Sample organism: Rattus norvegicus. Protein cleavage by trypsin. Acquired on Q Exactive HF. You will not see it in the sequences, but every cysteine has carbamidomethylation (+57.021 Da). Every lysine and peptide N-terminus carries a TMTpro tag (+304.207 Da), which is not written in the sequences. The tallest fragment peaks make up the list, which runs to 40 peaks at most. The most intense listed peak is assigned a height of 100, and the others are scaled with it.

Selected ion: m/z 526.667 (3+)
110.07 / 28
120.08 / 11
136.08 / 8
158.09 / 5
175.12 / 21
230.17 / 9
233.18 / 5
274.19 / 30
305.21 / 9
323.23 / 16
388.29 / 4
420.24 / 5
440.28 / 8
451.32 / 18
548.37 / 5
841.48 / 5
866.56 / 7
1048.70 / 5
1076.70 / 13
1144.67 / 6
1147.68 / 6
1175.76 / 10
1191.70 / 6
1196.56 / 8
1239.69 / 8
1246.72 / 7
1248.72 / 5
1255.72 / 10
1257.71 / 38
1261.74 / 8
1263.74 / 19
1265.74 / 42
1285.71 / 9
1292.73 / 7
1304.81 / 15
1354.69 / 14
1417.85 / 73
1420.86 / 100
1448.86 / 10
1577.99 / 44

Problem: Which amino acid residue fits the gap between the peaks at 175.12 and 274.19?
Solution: With a residue mass of 99.07, valine (V) matches the gap of 99.07.

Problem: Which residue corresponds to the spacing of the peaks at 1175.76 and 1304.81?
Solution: Observed 129.05, residue mass 129.04, matched to glutamate (E).

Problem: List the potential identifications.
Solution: {"KEPIVEVR": "99%"}

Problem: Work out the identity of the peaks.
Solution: {"y1-NH3": 158.09, "y1": 175.12, "y2": 274.19, "intact tag": 305.21, "y7": 841.48, "b2": 866.56, "a4": 1048.70, "b4": 1076.70, "b5": 1175.76, "b6": 1304.81, "precursor": 1577.99}